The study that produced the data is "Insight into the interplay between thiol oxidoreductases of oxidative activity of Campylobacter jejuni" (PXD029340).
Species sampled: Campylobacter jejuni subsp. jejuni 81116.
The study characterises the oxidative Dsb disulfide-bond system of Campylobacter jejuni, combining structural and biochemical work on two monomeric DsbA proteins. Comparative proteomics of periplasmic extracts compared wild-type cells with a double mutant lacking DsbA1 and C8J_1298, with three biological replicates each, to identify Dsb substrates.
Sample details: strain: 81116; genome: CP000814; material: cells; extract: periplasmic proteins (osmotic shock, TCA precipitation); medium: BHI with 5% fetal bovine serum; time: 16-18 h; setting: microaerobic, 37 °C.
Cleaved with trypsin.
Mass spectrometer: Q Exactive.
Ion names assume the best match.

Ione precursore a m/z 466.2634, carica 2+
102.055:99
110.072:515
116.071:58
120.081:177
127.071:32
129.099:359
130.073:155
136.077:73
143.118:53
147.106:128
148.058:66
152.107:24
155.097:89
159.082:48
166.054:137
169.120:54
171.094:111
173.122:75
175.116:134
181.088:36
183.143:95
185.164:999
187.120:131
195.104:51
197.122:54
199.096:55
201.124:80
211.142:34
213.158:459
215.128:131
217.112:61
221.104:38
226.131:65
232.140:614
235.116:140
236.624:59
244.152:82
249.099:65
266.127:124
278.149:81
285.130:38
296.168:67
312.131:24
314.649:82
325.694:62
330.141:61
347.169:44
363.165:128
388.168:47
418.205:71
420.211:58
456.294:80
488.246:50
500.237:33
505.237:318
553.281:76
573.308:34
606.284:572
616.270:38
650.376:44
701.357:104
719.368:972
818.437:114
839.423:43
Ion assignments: 232.140 (y2 +GR); 347.169 (y3 +D); 418.205 (y4 +A); 505.237 (y5 +S); 606.284 (y6 +T); 719.368 (y7 +L); 818.437 (y8 +V); 213.158 (b2 +LV); 330.141 (y3-NH3); 701.357 (y7-H2O); 185.164 (a2)
Top hit: LVLTSADGR
Confidence: confident
Other possibilities: none close
Molecular formula: C39H70N12O14; Explained intensity: 48%; Neutral mass: 930.512 Da; Residues whose order the peaks leave open: G8-R9